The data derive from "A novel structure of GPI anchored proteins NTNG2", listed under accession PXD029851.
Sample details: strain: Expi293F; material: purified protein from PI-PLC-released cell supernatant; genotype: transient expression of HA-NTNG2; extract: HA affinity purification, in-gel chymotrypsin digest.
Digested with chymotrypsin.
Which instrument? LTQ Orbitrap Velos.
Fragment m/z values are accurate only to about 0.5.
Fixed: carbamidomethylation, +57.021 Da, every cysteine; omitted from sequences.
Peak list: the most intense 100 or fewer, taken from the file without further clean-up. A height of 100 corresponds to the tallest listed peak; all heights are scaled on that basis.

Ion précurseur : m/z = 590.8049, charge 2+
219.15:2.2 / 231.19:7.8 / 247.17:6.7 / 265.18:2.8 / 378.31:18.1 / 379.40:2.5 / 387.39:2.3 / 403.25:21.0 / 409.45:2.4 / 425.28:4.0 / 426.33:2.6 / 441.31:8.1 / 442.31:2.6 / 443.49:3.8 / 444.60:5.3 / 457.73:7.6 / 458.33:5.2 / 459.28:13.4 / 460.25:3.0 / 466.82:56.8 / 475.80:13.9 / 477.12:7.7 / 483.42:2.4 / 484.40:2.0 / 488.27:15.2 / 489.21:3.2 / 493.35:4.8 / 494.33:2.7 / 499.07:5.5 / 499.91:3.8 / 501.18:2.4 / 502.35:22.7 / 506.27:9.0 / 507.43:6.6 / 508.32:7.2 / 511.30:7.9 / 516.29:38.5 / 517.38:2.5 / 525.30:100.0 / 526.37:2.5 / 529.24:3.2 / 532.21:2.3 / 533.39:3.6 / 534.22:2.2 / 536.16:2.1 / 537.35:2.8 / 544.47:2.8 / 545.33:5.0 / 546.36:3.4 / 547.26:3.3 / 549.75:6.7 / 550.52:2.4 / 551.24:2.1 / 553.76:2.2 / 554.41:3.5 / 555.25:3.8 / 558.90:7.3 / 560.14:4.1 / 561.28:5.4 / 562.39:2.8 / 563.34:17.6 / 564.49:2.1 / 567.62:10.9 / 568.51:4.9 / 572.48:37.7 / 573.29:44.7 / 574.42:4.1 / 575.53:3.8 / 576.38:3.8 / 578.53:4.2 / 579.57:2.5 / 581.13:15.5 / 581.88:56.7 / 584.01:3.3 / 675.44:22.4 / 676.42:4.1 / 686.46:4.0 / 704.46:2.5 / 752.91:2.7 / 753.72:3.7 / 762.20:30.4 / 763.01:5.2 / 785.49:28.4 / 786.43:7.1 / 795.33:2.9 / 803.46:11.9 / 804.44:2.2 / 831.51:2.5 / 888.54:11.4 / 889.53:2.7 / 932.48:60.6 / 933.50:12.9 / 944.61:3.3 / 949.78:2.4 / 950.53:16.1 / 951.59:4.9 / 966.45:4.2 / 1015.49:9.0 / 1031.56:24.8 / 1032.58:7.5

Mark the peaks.
b_9²⁺ (525.30); b_8-H2O (932.48); p-H2O²⁺ (581.88); b_7-H2O (785.49); b_9-H2O (1031.56); y_6 (675.44); y_3 (378.31); b_8 (950.53); b_4-H2O (488.27); b_8²⁺ (475.80); y_4-H2O (459.28); b_7 (803.46); y_8 (888.54); b_4 (506.27); y_2 (231.19); b_8 13C (951.59); b_6-H2O (686.46); y_4-H2O 13C (460.25); a_2 (265.18); y_8 13C (889.53); y_7 (831.51); y_3 13C (379.40); b_6 (704.46); b_7 13C (804.44)

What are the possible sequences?
EYGRPTVM[+15.9949]VL
Assignment confidence: 99%

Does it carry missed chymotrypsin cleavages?
1, C-terminal to Y2.

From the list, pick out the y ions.
y2, y3, y6, y7 and y8.

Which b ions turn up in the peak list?
b4, b6, b7, b8 and b9.